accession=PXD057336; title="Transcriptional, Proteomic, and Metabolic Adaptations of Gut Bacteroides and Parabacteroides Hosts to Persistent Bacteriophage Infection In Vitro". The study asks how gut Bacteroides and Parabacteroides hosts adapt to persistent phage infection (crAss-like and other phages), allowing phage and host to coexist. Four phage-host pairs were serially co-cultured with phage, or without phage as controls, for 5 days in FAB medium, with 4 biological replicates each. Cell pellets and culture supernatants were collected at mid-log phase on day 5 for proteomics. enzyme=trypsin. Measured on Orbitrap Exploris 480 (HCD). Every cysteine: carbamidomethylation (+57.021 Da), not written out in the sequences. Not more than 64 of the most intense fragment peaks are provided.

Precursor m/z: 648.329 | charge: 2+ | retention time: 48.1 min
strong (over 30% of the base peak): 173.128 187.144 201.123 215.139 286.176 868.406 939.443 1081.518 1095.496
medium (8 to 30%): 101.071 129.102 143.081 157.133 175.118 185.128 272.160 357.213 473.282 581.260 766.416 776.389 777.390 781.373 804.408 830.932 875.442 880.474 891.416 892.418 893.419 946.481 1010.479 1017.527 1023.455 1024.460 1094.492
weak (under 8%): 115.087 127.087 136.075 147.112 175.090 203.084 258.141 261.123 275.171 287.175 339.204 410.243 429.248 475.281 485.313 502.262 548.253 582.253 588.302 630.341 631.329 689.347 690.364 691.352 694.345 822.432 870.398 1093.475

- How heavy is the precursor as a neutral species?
  That works out to 1294.643 Da: (m/z − 1.00728) × 2.

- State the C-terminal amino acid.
  K = lysine.

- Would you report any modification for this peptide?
  Yes, specifically oxidation on M10.

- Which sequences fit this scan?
  TLAAASSLGM(ox)TEK
Probability correct: 99%

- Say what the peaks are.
  129.102 [y(1)-H2O+], 147.112 [y(1)+], 187.144 [a(2)+], 215.139 [b(2)+], 258.141 [y(2)-H2O+], 286.176 [b(3)+], 339.204 [b(4)-H2O+], 357.213 [b(4)+], 410.243 [b(5)-H2O+], 581.260 [y(5)+], 630.341 [y(6)-CH4SO+], 694.345 [y(6)+], 781.373 [y(7)+], 804.408 [y(8)-CH4SO+], 868.406 [y(8)+], 875.442 [y(9)-CH4SO+], 939.443 [y(9)+], 946.481 [y(10)-CH4SO+], 1010.479 [y(10)+], 1081.518 [y(11)+]
Looks chimeric with: TVAMDSTDGLQR [z=2] - 175.118 [y(1)+], 201.123 [b(2)+], 272.160 [b(3)+], 473.282 [y(4)+], 776.389 [y(7)+], 891.416 [y(8)+]